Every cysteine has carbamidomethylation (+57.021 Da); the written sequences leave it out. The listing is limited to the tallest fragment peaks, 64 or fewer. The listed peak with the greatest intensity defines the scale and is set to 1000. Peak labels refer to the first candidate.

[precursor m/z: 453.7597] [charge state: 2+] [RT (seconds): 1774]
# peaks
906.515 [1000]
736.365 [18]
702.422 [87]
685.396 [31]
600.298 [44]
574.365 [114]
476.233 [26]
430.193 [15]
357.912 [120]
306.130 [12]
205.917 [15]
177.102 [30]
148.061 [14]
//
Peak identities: 574.365 -> y5+; 702.422 -> y6+; 685.396 -> y6-NH3+; 177.102 -> a2+; 906.515 -> p+
Assignment: GFQGTIKR (confidence 90%)
PTMs: none; Elemental formula: C40H67N13O11; Explained intensity: 83%; Bonds covered: 2 of 7; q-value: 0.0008; Source protein: Large ribosomal subunit protein uL3 (rplC, Q3K5Y8); Protein positions: 117-124; Protein's organism: Pseudomonas fluorescens; Order not shown by the fragments: G1-F2, G4-R8
Likely also present: ATAGEAVSAE, 2+, precursor 453.21. Ions: 148.061 -> y1+; 306.130 -> y3+; 430.193 -> b5+; 476.233 -> y5+; 600.298 -> b7+

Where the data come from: Sample organism: Pseudomonas fluorescens. Digestion of the proteins employed trypsin. The peptides were measured on TripleTOF 6600.